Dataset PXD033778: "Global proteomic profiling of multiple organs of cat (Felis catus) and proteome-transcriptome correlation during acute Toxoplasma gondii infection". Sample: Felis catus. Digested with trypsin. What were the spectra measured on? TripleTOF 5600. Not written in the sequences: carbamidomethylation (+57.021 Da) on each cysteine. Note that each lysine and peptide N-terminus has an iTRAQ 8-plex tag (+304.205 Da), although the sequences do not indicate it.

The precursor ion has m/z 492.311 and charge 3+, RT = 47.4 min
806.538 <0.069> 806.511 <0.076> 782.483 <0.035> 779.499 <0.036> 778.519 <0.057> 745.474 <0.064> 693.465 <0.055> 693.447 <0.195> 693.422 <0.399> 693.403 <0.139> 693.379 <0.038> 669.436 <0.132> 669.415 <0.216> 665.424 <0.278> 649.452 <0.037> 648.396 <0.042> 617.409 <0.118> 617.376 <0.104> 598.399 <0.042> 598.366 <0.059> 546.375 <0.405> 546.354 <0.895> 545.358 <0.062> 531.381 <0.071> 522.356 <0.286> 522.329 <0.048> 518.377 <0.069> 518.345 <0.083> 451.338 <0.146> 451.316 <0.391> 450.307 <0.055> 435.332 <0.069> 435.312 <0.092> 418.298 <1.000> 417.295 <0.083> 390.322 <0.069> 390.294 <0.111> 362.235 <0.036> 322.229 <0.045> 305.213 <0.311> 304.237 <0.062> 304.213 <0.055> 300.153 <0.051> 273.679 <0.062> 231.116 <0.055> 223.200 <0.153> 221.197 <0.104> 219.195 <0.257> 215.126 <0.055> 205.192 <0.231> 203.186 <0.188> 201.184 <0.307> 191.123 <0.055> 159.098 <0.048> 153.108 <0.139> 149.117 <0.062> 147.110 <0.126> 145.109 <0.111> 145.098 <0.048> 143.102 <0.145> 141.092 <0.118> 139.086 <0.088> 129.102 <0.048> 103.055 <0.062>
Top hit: LQFLFAK
Conf.: very strong
Modified residues: only the fixed ones; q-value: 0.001; Measured neutral mass: 1473.911 Da
Peaks accounted for:
806.538 <0.069>[n/a] 806.511 <0.076>[b4] 782.483 <0.035>[n/a] 779.499 <0.036>[n/a] 778.519 <0.057>[n/a] 745.474 <0.064>[n/a] 693.465 <0.055>[n/a] 693.447 <0.195>[n/a] 693.422 <0.399>[b3] 693.403 <0.139>[n/a] 693.379 <0.038>[n/a] 669.436 <0.132>[n/a] 669.415 <0.216>[y3] 665.424 <0.278>[a3] 649.452 <0.037>[n/a] 648.396 <0.042>[n/a] 617.409 <0.118>[n/a] 617.376 <0.104>[n/a] 598.399 <0.042>[n/a] 598.366 <0.059>[n/a] 546.375 <0.405>[n/a] 546.354 <0.895>[b2] 545.358 <0.062>[n/a] 531.381 <0.071>[n/a] 522.356 <0.286>[y2] 522.329 <0.048>[n/a] 518.377 <0.069>[n/a] 518.345 <0.083>[n/a] 451.338 <0.146>[n/a] 451.316 <0.391>[y1] 450.307 <0.055>[n/a] 435.332 <0.069>[n/a] 435.312 <0.092>[n/a] 418.298 <1.000>[b1] 417.295 <0.083>[n/a] 390.322 <0.069>[n/a] 390.294 <0.111>[a1] 362.235 <0.036>[n/a] 322.229 <0.045>[n/a] 305.213 <0.311>[tag ion] 304.237 <0.062>[n/a] 304.213 <0.055>[n/a] 300.153 <0.051>[n/a] 273.679 <0.062>[n/a] 231.116 <0.055>[n/a] 223.200 <0.153>[n/a] 221.197 <0.104>[n/a] 219.195 <0.257>[n/a] 215.126 <0.055>[n/a] 205.192 <0.231>[n/a] 203.186 <0.188>[n/a] 201.184 <0.307>[n/a] 191.123 <0.055>[n/a] 159.098 <0.048>[n/a] 153.108 <0.139>[n/a] 149.117 <0.062>[n/a] 147.110 <0.126>[n/a] 145.109 <0.111>[n/a] 145.098 <0.048>[n/a] 143.102 <0.145>[n/a] 141.092 <0.118>[n/a] 139.086 <0.088>[n/a] 129.102 <0.048>[n/a] 103.055 <0.062>[n/a]